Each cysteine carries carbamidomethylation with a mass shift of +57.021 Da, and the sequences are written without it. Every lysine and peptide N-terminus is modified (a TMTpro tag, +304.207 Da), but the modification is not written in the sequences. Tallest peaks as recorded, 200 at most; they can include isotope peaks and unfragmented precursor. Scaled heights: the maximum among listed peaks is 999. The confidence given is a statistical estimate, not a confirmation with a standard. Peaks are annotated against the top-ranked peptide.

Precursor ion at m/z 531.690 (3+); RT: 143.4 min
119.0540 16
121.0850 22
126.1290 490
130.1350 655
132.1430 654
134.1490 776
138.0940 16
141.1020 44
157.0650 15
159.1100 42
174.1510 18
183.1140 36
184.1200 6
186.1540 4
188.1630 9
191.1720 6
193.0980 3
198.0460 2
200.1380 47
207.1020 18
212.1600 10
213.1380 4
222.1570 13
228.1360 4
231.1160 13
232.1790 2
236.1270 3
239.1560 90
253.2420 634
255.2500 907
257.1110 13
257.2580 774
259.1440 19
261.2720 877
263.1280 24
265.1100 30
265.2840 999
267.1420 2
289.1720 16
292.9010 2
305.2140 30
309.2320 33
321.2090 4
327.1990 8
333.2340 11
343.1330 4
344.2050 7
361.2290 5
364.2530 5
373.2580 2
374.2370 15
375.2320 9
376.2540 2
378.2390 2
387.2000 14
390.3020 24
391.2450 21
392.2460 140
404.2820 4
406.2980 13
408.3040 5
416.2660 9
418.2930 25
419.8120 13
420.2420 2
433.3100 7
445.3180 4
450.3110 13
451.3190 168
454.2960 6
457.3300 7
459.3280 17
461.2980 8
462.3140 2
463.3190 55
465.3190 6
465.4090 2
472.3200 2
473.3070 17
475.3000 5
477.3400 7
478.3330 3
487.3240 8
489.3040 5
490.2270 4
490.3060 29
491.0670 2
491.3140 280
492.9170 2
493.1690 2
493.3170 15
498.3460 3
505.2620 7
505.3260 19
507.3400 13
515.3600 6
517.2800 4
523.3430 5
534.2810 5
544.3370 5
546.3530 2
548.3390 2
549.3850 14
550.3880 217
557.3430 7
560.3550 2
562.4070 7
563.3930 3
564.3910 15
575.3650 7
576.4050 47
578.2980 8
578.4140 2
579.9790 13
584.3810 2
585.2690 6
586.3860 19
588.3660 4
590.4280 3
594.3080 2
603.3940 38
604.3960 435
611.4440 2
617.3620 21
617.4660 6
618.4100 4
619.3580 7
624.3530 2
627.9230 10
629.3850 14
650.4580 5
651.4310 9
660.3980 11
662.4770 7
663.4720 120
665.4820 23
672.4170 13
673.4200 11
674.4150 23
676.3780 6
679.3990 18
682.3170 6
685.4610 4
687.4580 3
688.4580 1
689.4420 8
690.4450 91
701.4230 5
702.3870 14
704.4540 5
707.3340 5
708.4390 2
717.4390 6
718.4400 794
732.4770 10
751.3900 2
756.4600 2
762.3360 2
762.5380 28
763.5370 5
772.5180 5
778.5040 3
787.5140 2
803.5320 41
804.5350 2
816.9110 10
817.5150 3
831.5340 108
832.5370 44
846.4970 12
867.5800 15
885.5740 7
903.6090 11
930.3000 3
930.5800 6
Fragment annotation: y1 +K at 451.3190; y2 +V at 550.3880; y3 +I at 663.4720; y4 +V at 762.5380; b1 +S at 392.2460; b2 +V at 491.3140; b3 +L at 604.3960; b4 +N at 718.4400; y1-H2O at 433.3100; y4-NH3++ at 373.2580; b2-H2O at 473.3070; b3-H2O at 586.3860; a1 at 364.2530; a2 at 463.3190; a3 at 576.4050; a4 at 690.4450; intact tag at 305.2140; tag reporter at 126.1290; tag reporter at 130.1350; tag reporter at 132.1430; tag reporter at 134.1490; y4 isotope at 763.5370
Sequence: SVLNLVIVK
Confidence: 0.99
Other possibilities: -
PTMs: only the fixed ones
Elemental formula: C62[13C]14H135N13[15N]4O18
Theoretical neutral mass: 1592.0522 Da
Share of listed intensity explained: 46%
Cleavages seen: 8 of 8
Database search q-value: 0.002

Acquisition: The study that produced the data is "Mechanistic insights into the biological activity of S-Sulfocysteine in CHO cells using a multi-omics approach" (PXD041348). The material is from Cricetulus griseus. Proteins were proteolysed with trypsin. Acquired on timsTOF Pro.